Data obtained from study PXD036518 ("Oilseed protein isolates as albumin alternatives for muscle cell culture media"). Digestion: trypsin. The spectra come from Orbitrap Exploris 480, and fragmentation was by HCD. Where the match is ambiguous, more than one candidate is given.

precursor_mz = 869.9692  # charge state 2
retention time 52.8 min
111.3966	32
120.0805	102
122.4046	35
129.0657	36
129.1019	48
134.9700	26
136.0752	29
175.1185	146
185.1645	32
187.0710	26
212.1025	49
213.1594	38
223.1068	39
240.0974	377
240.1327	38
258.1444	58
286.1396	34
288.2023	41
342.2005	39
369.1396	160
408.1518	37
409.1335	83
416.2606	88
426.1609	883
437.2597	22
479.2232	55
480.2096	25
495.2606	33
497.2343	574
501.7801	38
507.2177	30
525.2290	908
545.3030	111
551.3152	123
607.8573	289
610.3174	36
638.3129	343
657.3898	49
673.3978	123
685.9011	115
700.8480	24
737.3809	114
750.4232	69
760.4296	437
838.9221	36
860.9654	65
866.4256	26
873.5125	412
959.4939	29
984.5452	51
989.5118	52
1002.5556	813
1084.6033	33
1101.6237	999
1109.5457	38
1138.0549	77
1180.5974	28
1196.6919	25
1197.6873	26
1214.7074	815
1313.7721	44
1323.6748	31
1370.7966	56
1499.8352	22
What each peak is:
| m/z | ion |
|---|---|
| 175.1185 | y1+ |
| 288.2023 | y2+ |
| 416.2606 | y3+ |
| 545.3030 | y4+ |
| 673.3978 | y5+ |
| 760.4296 | y6+ |
| 873.5125 | y7+ |
| 437.2597 | y7++ |
| 1002.5556 | y8+ |
| 501.7801 | y8++ |
| 1101.6237 | y9+ |
| 551.3152 | y9++ |
| 1214.7074 | y10+ |
| 607.8573 | y10++ |
| 1313.7721 | y11+ |
| 657.3898 | y11++ |
| 1370.7966 | y12+ |
| 685.9011 | y12++ |
| 1499.8352 | y13+ |
| 750.4232 | y13++ |
| 240.0974 | b2+ |
| 369.1396 | b3+ |
| 426.1609 | b4+ |
| 525.2290 | b5+ |
| 638.3129 | b6+ |
| 737.3809 | b7+ |
| 866.4256 | b8+ |
| 1323.6748 | b12+ |
| 984.5452 | y8-H2O+ |
| 1084.6033 | y9-NH3+ |
| 1196.6919 | y10-H2O+ |
| 1197.6873 | y10-NH3+ |
| 408.1518 | b4-H2O+ |
| 409.1335 | b4-NH3+ |
| 507.2177 | b5-H2O+ |
| 212.1025 | a2+ |
| 497.2343 | a5+ |
| 610.3174 | a6+ |
| 860.9654 | precursor-H2O++ |
| 185.1645 | internal-VI-CO |
| 187.0710 | internal-EG |
| 213.1594 | internal-VI |
| 240.1327 | internal-KE-H2O |
| 258.1444 | internal-KE |
| 286.1396 | internal-EGV |
| 342.2005 | internal-IVE |
Suggested sequence: (-17.03)-QQEGVIVELSKEQIR
How sure: fair
Lower-ranked matches: (-17.03)-QQEGVIVEISKEQIR (speculative)
I/L variants: identical fragment masses.